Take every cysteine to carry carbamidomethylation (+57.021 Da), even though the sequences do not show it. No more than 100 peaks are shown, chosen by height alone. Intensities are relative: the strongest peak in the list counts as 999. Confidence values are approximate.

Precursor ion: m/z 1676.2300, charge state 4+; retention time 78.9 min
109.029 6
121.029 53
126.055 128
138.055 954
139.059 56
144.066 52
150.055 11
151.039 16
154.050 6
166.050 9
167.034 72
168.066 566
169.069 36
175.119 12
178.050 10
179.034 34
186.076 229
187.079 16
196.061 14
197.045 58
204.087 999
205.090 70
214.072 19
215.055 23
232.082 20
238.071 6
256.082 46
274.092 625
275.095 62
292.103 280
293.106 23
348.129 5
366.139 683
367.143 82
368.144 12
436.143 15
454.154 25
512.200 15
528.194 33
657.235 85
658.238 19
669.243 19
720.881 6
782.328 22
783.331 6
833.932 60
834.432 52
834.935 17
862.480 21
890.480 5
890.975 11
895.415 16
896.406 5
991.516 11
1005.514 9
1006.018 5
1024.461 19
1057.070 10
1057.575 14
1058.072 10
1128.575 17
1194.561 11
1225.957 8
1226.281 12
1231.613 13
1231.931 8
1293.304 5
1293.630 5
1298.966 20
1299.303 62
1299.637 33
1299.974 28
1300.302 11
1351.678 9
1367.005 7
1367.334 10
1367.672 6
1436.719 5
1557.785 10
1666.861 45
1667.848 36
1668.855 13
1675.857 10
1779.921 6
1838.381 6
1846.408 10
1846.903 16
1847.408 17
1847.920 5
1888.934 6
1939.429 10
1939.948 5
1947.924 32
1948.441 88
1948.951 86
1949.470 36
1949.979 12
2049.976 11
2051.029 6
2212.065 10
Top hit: ADTHDEILEGLNFNLTEIPEAQIHEGFQELLR carrying about 3010 Da of N-glycan of unsettled composition
Confidence: 0.90
Measured neutral mass: 6700.891 Da
Fragment annotation: y1 at 175.119, y7 at 862.480, y8 at 991.516, y9 at 1128.575, y14 at 1666.861, y14++ at 833.932, b6 at 669.243, b7 at 782.328, b8 at 895.415, b9 at 1024.461, b11 at 1194.561, HexNAc fragment oxonium at 138.055, HexNAc fragment oxonium at 144.066, HexNAc-2H2O oxonium at 168.066, HexNAc-H2O oxonium at 186.076, HexNAc oxonium at 204.087, HexHexNAc oxonium at 366.139, HexHexNAcFuc oxonium at 512.200, Hex2HexNAc oxonium at 528.194, Y1+++ at 1298.966, Y0++ at 1846.408, Y1++ at 1947.924, HexNAc fragment oxonium isotope at 139.059, HexNAc-2H2O oxonium isotope at 169.069, HexNAc-H2O oxonium isotope at 187.079, HexNAc oxonium isotope at 205.090, HexHexNAc oxonium isotope at 367.143, HexHexNAc oxonium 2nd isotope at 368.144, b7 isotope at 783.331, y14++ isotope at 834.432, y14++ 2nd isotope at 834.935, Y1+++ isotope at 1299.303, Y1+++ 2nd isotope at 1299.637, Y1+++ 3rd isotope at 1299.974, Y0++ isotope at 1846.903, Y0++ 2nd isotope at 1847.408, Y0++ 3rd isotope at 1847.920, Y1++ isotope at 1948.441, Y1++ 2nd isotope at 1948.951

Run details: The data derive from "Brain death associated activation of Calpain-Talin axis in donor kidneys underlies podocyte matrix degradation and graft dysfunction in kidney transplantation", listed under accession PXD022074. Sampled organism(s): Homo sapiens. The sample: run type: fraction series; material: kidney cortex biopsy, pooled; fraction: gel slice 12. Digestion was done with trypsin. Recorded on Q Exactive HF.